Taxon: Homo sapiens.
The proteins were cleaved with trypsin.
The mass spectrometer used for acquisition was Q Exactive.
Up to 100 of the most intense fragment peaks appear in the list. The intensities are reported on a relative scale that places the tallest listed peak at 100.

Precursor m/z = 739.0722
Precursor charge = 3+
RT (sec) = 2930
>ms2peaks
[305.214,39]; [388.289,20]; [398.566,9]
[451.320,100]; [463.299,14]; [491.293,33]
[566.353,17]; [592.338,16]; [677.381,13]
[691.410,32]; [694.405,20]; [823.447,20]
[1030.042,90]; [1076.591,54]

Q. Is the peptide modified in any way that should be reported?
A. Yes. Modification list: a TMTpro tag on the N-terminus and a TMTpro tag on K13.

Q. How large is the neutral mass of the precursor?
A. By the relation M = (m/z − 1.00728) × 3, M is 2214.195 Da.

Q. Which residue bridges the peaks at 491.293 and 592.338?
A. Here the gap is 101.045, a match for threonine (T) with its residue mass of 101.048.

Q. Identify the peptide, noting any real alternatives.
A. [+304.2071]-WTVYREPGVEQDK[+304.2071]
Confidence in the match: almost certain, 99%
Alternative assignments: none found

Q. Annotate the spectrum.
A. 305.214 -> intact tag, 451.320 -> y1, 463.299 -> a1, 491.293 -> b1, 592.338 -> b2, 677.381 -> y3-NH3, 691.410 -> b3, 694.405 -> y3, 823.447 -> y4, 1076.591 -> y7

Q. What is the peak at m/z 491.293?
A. The ion at m/z 491.293 is b1, corresponding to the first residue (W), charge 1+.

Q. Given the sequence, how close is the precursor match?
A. The m/z should be 739.0716 in theory, so the error is +0.8 ppm.